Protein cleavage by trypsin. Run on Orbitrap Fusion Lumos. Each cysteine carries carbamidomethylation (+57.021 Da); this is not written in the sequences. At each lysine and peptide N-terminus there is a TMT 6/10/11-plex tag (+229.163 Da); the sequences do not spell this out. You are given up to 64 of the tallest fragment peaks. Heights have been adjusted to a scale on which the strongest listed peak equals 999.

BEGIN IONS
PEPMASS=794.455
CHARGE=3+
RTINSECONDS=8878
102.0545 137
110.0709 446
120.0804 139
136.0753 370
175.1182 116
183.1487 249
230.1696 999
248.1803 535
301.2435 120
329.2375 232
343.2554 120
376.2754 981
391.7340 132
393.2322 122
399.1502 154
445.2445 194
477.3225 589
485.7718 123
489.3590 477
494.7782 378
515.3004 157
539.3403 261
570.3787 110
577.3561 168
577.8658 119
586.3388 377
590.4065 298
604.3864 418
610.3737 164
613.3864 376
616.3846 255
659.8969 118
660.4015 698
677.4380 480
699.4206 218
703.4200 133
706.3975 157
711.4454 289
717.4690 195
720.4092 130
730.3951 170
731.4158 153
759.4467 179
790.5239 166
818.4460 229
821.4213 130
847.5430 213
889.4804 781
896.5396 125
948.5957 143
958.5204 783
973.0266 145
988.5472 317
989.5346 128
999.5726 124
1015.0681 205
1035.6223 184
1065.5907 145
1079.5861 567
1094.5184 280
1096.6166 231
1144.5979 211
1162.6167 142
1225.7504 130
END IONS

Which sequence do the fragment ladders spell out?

Precursor neutral mass is 2380.343 Da (m/z 794.455, charge state 3+).

y-ion series, C-terminus onward, starting at 19.018 (water plus a proton):
y1 376.2754: +357.2576 = K(+229.16)
y2 477.3225: +101.0471 = T
y3 590.4065: +113.0840 = L/I
y4 677.4380: +87.0315 = S
y5 790.5239: +113.0859 = L/I
y6 847.5430: +57.0191 = G
y7 948.5957: +101.0527 = T
y8 1035.6223: +87.0266 = S
Subtract the last y ion from the whole peptide (MH+): 1345.73 = unidentified residues

From a start of one proton (1.007), the b ions read from the N-terminal end:
b(n) 616.3846: +615.3773 = unidentified residues
b(n) 703.4200: +87.0354 = S
b(n) 818.4460: +115.0260 = maybe D
b(n) 889.4804: +71.0344 = A
b(n) 988.5472: +99.0668 = V
b(n) 1162.6167: +174.0695 = maybe S + S

b 1162.6167 plus y 1035.6223 differs from the neutral mass plus two protons by 184.12 = a gap (could be A + L/I, in either order)

From these steps alone: <gap 615.3773>S<gap 115.0260>AV<gap 174.0695><gap 184.12>STGLSLTK. L stands for leucine or isoleucine, which have the same mass.

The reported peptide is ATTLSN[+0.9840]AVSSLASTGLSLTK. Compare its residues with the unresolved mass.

615.3773 Da is [+229.1629]-ATTL, whose residues add up to 615.379.
115.0260 Da is N[+0.9840], whose residues add up to 115.027.
174.0695 Da is SS, whose residues add up to 174.064.
184.12 Da is LA, whose residues add up to 184.121.
Total: 2380.347 Da calculated, 2380.343 Da from the precursor.

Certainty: almost certain, 99%
Peak labels: 376.28: y1, 477.32: y2, 590.41: y3, 677.44: y4, 790.52: y5, 847.54: y6, 948.60: y7, 1035.62: y8, 610.37: y10²⁺, 616.38: b4, 703.42: b5, 818.45: b6, 889.48: b7, 988.55: b8, 1162.62: b10, 1144.60: b10-H2O, 230.17: cleaved tag